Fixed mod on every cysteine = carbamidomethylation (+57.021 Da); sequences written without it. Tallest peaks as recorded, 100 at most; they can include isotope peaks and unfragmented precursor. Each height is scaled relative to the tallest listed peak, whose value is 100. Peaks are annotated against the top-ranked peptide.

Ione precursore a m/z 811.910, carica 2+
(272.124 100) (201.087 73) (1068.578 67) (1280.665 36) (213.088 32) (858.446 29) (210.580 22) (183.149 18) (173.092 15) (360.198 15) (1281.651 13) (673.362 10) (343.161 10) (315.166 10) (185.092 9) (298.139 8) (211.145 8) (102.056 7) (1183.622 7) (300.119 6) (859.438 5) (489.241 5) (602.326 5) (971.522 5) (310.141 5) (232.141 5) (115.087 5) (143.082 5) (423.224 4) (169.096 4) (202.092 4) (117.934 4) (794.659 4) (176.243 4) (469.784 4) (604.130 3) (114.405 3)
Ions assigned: y2 = 232.141 | y4 = 360.198 | y5 = 489.241 | y6 = 602.326 | y7 = 673.362 | y9 = 858.446 | y10 = 971.522 | y11 = 1068.578 | y12 = 1183.622 | y13 = 1280.665 | b2 = 201.087 | b3 = 272.124 | b4 = 343.161 | a2 = 173.092 | a4 = 315.166 | AA-CO internal = 115.087 | AA internal = 143.082 | AP internal = 169.096 | PI-CO internal = 183.149 | PD-CO internal = 185.092 | PI internal = 211.145 | PD internal = 213.088 | PDP internal = 310.141 | PDPI internal = 423.224 | imm. E = 102.056 | b2+i = 202.092
Likeliest peptide: AEAAPDPIGQALEGAGR
Conf.: very high
Modified residues: none | Formula: C68H111N21O25 | Bonds covered: 12 of 16 | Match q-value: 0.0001 | Measured neutral mass: 1621.805 Da | Order not shown by the fragments: A1-E2, G9-Q10, G14-A15, G16-R17

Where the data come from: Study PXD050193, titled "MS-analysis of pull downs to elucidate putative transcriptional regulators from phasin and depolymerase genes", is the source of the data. Derived from Cupriavidus necator H16. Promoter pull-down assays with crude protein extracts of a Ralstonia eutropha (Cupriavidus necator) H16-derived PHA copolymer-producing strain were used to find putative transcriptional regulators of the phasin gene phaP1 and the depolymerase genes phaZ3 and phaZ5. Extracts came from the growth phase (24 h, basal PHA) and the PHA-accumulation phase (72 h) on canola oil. Sample details: strain: Re2058/pCB113 (derived from H16); material: promoter pull-down eluate from crude protein extract; medium: mineral salts medium with canola oil and urea; treatment: promoter DNA pull-down. The proteins had been digested by trypsin. Spectra were acquired on Q Exactive HF. Fragment peaks have been charge-reduced to 1+ wherever their charge could be determined.